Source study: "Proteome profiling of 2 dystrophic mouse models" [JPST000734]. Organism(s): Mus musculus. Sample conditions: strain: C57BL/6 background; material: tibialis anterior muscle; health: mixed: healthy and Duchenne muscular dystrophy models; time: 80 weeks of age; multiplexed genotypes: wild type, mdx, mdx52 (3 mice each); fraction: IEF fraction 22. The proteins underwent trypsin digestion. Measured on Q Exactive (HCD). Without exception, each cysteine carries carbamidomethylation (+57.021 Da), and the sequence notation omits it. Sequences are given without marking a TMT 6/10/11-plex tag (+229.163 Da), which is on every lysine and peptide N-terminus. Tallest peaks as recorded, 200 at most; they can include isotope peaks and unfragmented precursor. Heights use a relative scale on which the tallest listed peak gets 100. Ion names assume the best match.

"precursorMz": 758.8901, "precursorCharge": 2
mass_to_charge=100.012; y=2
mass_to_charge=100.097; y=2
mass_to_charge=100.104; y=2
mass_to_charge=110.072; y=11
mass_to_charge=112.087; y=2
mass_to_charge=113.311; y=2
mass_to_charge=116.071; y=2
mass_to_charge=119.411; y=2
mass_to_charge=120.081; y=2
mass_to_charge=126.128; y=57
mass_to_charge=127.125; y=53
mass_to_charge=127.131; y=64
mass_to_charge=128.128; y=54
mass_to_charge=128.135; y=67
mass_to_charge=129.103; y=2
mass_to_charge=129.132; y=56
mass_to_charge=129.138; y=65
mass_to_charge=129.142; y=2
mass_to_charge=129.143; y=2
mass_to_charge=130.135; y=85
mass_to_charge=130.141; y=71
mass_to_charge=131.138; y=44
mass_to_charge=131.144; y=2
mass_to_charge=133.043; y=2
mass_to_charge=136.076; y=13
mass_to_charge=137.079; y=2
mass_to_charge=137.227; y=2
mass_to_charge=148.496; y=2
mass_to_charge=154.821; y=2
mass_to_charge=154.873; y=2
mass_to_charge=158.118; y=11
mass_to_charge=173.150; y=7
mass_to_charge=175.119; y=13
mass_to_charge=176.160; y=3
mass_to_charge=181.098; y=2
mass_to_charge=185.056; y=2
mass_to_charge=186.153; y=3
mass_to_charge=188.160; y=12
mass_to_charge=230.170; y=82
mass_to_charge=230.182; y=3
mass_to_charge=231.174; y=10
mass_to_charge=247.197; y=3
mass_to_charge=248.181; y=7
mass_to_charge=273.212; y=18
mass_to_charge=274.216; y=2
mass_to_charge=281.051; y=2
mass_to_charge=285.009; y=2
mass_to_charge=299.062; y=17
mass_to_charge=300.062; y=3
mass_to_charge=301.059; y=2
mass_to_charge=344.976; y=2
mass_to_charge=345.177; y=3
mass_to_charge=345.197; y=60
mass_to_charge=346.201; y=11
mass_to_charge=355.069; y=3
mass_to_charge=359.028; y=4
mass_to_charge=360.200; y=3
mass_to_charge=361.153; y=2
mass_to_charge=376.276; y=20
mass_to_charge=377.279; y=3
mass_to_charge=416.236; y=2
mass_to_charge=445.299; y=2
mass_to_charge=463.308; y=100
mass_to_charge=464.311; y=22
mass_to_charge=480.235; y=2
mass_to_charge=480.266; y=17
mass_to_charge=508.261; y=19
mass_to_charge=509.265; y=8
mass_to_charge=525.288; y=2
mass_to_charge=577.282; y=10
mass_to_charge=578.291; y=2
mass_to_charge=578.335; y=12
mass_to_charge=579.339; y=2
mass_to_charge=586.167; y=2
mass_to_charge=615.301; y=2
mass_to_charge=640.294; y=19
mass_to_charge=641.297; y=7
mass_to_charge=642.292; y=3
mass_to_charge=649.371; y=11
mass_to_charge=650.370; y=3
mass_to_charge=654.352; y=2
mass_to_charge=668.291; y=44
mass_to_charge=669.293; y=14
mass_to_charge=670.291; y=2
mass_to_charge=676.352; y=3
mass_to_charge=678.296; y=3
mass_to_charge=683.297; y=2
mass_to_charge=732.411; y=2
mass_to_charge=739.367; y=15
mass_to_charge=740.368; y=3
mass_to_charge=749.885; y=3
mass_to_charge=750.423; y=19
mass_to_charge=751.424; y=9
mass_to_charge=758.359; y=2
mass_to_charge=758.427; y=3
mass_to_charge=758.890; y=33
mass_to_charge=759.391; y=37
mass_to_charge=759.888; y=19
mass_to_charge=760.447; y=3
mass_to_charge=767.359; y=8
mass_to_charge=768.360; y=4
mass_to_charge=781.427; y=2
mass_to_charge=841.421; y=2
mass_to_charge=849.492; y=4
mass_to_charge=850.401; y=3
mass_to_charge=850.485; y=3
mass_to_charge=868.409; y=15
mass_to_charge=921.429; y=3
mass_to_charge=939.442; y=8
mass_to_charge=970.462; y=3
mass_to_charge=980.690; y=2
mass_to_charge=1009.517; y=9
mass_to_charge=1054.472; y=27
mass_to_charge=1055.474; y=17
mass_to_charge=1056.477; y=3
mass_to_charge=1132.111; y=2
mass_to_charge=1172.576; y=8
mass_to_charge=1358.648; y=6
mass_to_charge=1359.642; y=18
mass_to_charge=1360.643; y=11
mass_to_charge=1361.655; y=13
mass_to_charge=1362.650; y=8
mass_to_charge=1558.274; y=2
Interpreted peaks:
126.128,tag reporter
127.125,tag reporter
127.131,tag reporter
128.128,tag reporter
128.135,tag reporter
129.132,tag reporter
129.138,tag reporter
129.142,tag reporter
129.143,tag reporter
130.135,tag reporter
130.141,tag reporter
131.138,tag reporter
131.144,tag reporter
133.043,imm(C(cam))
136.076,imm(Y)
137.079,imm(Y) isotope
230.170,whole tag
231.174,whole tag isotope
345.197,b1+
346.201,b1+ isotope
361.153,internal CVT
376.276,y1+
377.279,y1+ isotope
445.299,y2-H2O+
463.308,y2+
464.311,y2+ isotope
480.266,a2+
508.261,b2+
509.265,b2+ isotope
578.335,y3+
579.339,y3+ isotope
640.294,a3+
641.297,a3+ isotope
649.371,y4+
650.370,y4+ isotope
668.291,b3+
669.293,b3+ isotope
670.291,b3+ 2nd isotope
732.411,y5-H2O+
739.367,a4+
740.368,a4+ isotope
749.885,p-H2O++
750.423,y5+
751.424,y5+ isotope
758.890,p++
759.391,p++ isotope
759.888,p++ 2nd isotope
767.359,b4+
768.360,b4+ isotope
849.492,y6+
850.401,b5-H2O+
868.409,b5+
921.429,b6-H2O+
939.442,b6+
1009.517,y7+
1054.472,b7+
1055.474,b7+ isotope
1056.477,b7+ 2nd isotope
1172.576,y8+
Putative IDs:
1. DYCVTAN(+0.98)SK (99%)
Modified residues: deamidation on N7 | Precursor mass error: +0.8 ppm | Cleavages seen: 8 of 8 | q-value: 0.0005 | Neutral mass: 1515.766 Da | Order not fixed by the main ion series: none